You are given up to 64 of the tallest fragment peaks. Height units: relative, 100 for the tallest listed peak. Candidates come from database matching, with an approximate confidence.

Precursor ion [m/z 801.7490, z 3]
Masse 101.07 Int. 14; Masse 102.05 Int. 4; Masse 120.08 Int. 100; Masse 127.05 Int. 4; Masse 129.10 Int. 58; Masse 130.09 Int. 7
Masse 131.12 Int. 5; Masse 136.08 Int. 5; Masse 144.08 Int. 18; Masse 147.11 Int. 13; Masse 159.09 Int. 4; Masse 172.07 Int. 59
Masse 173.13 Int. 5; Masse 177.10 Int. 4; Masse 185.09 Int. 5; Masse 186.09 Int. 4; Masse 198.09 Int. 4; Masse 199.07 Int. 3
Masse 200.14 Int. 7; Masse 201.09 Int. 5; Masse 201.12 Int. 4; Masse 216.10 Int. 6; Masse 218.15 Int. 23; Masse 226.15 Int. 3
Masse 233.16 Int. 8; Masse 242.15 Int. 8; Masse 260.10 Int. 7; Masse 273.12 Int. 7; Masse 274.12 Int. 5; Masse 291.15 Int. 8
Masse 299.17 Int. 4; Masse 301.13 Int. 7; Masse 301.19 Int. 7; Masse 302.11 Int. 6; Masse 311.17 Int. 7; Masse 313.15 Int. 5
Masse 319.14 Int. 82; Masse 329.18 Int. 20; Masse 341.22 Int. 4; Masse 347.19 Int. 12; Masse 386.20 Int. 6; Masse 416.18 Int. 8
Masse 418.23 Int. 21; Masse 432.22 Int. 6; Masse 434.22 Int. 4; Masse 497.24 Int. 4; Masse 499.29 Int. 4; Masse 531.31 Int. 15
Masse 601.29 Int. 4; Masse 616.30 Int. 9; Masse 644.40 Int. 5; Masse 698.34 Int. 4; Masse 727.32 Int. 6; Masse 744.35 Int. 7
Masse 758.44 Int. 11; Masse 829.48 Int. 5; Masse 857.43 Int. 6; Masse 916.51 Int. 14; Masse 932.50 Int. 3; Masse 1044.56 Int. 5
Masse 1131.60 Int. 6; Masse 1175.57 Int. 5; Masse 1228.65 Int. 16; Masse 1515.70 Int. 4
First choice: NGFIQSLKD(cam)DPSQSANLLAEAK (very low) / NGFIQSLKDD(cam)PSQSANLLAEAK (very low)
Same sequence; the site is what is uncertain.
Fragment annotation for the first candidate: 147.11 is y1, 218.15 is y2, 347.19 is y3, 418.23 is y4, 531.31 is y5, 644.40 is y6, 758.44 is y7, 829.48 is y8, 916.51 is y9, 1044.56 is y10, 1131.60 is y11, 1228.65 is y12, 172.07 is b2, 319.14 is b3, 432.22 is b4, 1175.57 is b10, 744.35 is b13²⁺, 129.10 is y1-H2O, 130.09 is y1-NH3, 200.14 is y2-H2O, 201.12 is y2-NH3, 329.18 is y3-H2O, 301.13 is b3-H2O, 302.11 is b3-NH3, 144.08 is a2, 291.15 is a3, 185.09 is internal PS, 186.09 is internal AN, 198.09 is internal QS-H2O, 201.09 is internal AE, 216.10 is internal QS, 242.15 is internal IQ, 273.12 is internal SAN, 299.17 is internal ANL, 313.15 is internal PSQ, 341.22 is internal NLL, 386.20 is internal SANL, 416.18 is internal KD(cam)D, 101.07 is immonium Q, 102.05 is immonium E, 120.08 is immonium F

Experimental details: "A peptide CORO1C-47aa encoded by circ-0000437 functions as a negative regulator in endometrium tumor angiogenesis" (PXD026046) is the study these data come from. The biological source of the sample is Homo sapiens. Sample conditions: strain: HEC-1-B; material: cells; treatment: anti-HA immunoprecipitation. enzyme=trypsin. Tandem mass spectra were obtained on LTQ Orbitrap Elite by means of HCD fragmentation.